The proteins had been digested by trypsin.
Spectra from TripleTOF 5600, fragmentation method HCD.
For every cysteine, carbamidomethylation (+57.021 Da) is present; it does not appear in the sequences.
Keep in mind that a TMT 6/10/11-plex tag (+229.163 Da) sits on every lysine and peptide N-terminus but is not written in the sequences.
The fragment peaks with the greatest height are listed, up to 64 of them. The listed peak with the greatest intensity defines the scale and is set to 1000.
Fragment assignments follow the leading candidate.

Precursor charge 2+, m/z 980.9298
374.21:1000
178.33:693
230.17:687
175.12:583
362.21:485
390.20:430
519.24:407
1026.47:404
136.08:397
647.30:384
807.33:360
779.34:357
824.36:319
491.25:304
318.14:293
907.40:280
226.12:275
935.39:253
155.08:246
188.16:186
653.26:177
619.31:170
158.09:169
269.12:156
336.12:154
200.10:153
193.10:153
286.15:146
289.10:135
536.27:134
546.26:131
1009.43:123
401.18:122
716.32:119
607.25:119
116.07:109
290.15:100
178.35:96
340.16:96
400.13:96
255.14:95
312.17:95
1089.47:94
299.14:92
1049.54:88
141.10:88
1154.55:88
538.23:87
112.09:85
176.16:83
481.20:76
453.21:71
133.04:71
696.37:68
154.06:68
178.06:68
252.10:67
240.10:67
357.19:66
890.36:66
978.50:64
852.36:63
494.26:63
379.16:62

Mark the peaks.
- y1, 175.12
- y3, 374.21
- y5, 546.26
- y9, 1026.47
- b1, 390.20
- b2, 519.24
- b3, 647.30
- b4, 807.33
- b5, 935.39
- b7, 1089.47
- y1-NH3, 158.09
- y2-NH3, 286.15
- y3-NH3, 357.19
- a1, 362.21
- a2, 491.25
- a3, 619.31
- a4, 779.34
- a5, 907.40
- int. PG, 155.08
- int. AQ, 200.10
- int. QP, 226.12
- int. QC, 289.10
- int. PGY, 318.14
- int. YGD, 336.12
- int. PGYY, 481.20
- int. PGYYG, 538.23
- int. PGYYGD, 653.26
- Imm-R-NH3, 112.09
- Imm-C(cam), 133.04
- Imm-Y, 136.08
- intact tag, 230.17

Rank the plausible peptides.
CEQCQPGYYGDAQR [firm]

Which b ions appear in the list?
b1, b2, b3, b4, b5 and b7.